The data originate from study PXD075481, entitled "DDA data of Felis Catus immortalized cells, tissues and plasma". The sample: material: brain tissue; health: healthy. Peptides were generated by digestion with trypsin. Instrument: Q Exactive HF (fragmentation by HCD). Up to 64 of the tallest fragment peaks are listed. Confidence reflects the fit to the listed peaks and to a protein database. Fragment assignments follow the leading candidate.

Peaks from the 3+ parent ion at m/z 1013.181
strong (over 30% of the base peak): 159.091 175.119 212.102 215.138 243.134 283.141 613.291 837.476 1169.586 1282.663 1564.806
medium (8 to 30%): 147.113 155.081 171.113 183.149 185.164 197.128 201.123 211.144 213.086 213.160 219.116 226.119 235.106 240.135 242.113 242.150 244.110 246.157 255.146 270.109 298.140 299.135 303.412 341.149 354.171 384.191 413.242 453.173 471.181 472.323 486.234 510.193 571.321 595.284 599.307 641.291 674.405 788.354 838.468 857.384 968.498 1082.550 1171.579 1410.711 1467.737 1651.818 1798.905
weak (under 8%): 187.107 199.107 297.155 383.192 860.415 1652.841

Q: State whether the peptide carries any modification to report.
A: No, none.

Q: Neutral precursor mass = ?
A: Taking the proton mass 1.00728 off the m/z and then multiplying by 3 gives 3036.521 Da.

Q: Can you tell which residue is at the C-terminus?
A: Arginine (R).

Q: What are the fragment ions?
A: 1169.586: y10, 283.141: internal-PGGA, 175.119: y1, 1564.806: y15, 212.102: internal-PGG, 159.091: imm(W), 215.138: a2, 837.476: y7, 243.134: b2, 1282.663: y11, 1082.550: y9, 155.081: internal-PG, 471.181: internal-PGGSGD, 201.123: internal-IS, 246.157: y2, 1467.737: y14, 674.405: y6, 1410.711: y13, 171.113: internal-IG, 1651.818: y16, 472.323: y4, 299.135: internal-PGGS, 242.150: internal-GAI, 968.498: y8, 413.242: b4, 1798.905: y17, 242.113: internal-SPG, 1171.579: y24 2+, 244.110: internal-GW, 235.106: internal-FS

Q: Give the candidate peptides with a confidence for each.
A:
  EIIGWPGGSGDGIFSPGGAISNMYAMLIAR 98%

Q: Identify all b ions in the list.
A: b2 and b4.

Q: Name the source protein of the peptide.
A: Glutamate decarboxylase 2 (GAD2, A0ABI7YK01), residues 226 to 255.